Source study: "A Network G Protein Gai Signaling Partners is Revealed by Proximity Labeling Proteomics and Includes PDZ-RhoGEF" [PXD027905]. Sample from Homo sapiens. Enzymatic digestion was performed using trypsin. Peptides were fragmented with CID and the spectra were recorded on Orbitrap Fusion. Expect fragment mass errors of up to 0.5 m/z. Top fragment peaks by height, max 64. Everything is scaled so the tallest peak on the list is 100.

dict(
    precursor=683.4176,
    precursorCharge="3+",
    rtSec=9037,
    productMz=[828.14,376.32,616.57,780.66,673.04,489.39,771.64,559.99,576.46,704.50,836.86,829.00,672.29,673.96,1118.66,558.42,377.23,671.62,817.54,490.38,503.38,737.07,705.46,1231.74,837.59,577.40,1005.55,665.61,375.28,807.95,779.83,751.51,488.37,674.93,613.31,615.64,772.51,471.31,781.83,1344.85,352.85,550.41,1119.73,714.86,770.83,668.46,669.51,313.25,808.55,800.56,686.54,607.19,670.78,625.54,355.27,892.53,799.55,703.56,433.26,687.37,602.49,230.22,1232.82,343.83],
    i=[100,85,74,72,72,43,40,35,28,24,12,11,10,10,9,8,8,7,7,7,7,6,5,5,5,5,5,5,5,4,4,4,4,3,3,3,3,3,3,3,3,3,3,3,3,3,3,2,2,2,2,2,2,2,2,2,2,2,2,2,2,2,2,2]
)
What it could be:
1) [+229.1629]-LEGDTFLLLIQSLK[+229.1629] - 99%
Modifications: a TMT 6/10/11-plex tag on the N-terminus and a TMT 6/10/11-plex tag on K14
Molecular formula: C90[13C]8H164N18[15N]2O26
Error: -1.2 ppm
Explained intensity: 85%
Bonds covered: 8 of 13
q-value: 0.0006
Observed mass: 2047.231 Da
Order not fixed by the main ion series: L1-F6
Annotated peaks: 828.14 -> b13-18^2 | 376.32 -> y1 | 616.57 -> b9^2 | 780.66 -> b12^2 | 673.04 -> b10^2 | 489.39 -> y2 | 771.64 -> b12-18^2 | 559.99 -> b8^2 | 576.46 -> y3 | 704.50 -> y4 | 836.86 -> b13^2 | 1118.66 -> b8 | 558.42 -> y3-18 | 377.23 -> y1 isotope | 817.54 -> y5 | 490.38 -> y2 isotope | 503.38 -> b7^2 | 737.07 -> b11^2 | 705.46 -> y4 isotope | 1231.74 -> b9 | 577.40 -> y3 isotope | 1005.55 -> b7 | 751.51 -> y11-18^2 | 1344.85 -> b10 | 352.85 -> y4^2 | 1119.73 -> b8 isotope | 800.56 -> y5-17 | 686.54 -> y4-18 | 892.53 -> b6 | 799.55 -> y5-18 | 1232.82 -> b9 isotope